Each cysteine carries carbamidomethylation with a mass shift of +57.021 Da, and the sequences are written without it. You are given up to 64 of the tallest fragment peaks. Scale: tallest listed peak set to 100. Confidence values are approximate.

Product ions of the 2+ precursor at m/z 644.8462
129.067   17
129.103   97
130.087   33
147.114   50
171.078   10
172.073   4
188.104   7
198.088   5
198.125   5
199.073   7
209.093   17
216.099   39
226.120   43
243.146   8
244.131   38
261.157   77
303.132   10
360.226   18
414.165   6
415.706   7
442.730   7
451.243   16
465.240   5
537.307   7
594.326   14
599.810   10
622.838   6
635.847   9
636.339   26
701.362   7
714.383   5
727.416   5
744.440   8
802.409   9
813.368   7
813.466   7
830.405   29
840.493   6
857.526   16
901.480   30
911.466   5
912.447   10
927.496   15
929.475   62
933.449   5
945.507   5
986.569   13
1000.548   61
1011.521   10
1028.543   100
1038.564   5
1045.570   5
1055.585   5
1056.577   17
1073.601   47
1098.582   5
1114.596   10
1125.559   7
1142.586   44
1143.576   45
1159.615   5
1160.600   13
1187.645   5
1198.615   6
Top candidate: TNSELREVVNK [confident]
PTMs: none
Elemental formula: C53H93N17O20
Theoretical neutral mass: 1287.6783 Da
Precursor mass error: -0.3 ppm
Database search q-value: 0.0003
Protein: Small ribosomal subunit protein eS1 (LOC113498677, A0A7E5W2S7)
Observed mass: 1287.678 Da
Cleavage: one end was not made by the enzyme
Fragment annotation:
1028.543: b9
129.103: y1-H2O
261.157: y2
929.475: b8
1000.548: a9
147.114: y1
1073.601: y9
1142.586: b10
216.099: b2
244.131: y2-NH3
130.087: y1-NH3
901.480: a8
830.405: b7
636.339: p-NH3++
360.226: y3
1056.577: y9-NH3
857.526: y7
594.326: y10++
986.569: y8
1011.521: b9-NH3
1114.596: a10
912.447: b8-NH3
303.132: b3
635.847: p-H2O++
802.409: a7
243.146: y2-H2O
744.440: y6
188.104: a2
415.706: b7++
537.307: y9++
701.362: b6
199.073: b2-NH3
1125.559: b10-NH3
414.165: b4-H2O
840.493: y7-NH3
465.240: b8++
198.088: b2-H2O
1187.645: y10
911.466: b8-H2O
1055.585: y9-H2O
727.416: y6-NH3

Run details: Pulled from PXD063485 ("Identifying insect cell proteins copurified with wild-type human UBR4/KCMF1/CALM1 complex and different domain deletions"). The sample was prepared from Trichoplusia ni. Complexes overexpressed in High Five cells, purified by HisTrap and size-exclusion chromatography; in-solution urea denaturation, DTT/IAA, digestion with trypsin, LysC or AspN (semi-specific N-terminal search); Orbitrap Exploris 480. The sample: strain: High Five cells; material: purified recombinant human UBR4/KCMF1/CALM1 complex with copurified insect proteins; extract: HisTrap affinity and size-exclusion purification. Proteins were digested with trypsin. Run on Orbitrap Exploris 480, fragmented with HCD.